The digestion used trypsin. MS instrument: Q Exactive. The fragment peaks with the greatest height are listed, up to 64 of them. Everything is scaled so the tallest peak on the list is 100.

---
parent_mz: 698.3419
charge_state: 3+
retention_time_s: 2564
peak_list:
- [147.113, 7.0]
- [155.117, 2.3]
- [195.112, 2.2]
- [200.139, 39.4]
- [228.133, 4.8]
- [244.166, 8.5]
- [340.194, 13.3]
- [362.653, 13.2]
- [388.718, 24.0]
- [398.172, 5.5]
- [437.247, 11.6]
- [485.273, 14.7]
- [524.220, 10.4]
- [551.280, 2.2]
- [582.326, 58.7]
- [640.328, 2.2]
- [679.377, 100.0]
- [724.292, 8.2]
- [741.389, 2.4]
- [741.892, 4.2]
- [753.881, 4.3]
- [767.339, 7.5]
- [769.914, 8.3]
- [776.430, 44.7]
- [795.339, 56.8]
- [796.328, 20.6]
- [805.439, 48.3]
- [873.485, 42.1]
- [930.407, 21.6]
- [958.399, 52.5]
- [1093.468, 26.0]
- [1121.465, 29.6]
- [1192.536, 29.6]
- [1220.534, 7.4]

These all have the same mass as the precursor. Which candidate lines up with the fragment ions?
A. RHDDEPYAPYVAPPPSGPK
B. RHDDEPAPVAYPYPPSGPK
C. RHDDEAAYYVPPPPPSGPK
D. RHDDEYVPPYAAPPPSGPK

C, that is, RHDDEAAYYVPPPPPSGPK. Matched ions (b and y): 7 for A, 5 for B, 18 for C and 7 for D.

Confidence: almost certain, 99%
Identified fragments:
y_1: 147.113
int PP: 195.112
y_2: 244.166
y_7^2: 340.194
b_6^2: 362.653
y_8^2: 388.718
b_7^2: 398.172
y_9^2: 437.247
y_5: 485.273
b_4: 524.220
y_6: 582.326
y_7: 679.377
b_6: 724.292
a_7: 767.339
y_8: 776.430
b_7: 795.339
y_9: 873.485
a_8: 930.407
b_8: 958.399
a_9: 1093.468
b_9: 1121.465
a_10: 1192.536
b_10: 1220.534